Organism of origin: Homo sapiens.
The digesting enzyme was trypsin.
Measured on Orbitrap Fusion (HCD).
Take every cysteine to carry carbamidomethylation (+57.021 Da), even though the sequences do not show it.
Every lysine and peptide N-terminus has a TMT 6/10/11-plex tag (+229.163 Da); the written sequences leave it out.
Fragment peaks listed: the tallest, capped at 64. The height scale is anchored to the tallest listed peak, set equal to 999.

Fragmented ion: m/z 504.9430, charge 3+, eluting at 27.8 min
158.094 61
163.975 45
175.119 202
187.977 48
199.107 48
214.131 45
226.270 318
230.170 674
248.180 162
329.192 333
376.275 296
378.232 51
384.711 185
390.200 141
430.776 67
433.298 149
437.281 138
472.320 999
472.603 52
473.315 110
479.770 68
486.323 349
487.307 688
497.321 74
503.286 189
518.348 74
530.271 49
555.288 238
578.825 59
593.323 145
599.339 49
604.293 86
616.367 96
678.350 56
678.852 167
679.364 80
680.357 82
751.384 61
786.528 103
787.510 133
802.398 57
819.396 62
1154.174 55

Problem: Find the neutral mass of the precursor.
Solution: By the relation M = (m/z − 1.00728) × 3, M is 1511.807 Da.

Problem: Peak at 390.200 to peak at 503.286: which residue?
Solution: Peak-to-peak difference 113.086; matches leucine or isoleucine (L/I), residue mass 113.084.

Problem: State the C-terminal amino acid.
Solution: Arginine, R.

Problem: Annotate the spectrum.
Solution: y1-NH3 (158.094), y1 (175.119), y2-H2O (214.131), tag ion (230.170), y3 (329.192), y7++ (384.711), b1 (390.200), b6++ (479.770), b2 (503.286), y5 (555.288), b3 (616.367), y7-NH3 (751.384)

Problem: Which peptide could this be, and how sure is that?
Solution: {"CLLEGRPEPGR": "99%"}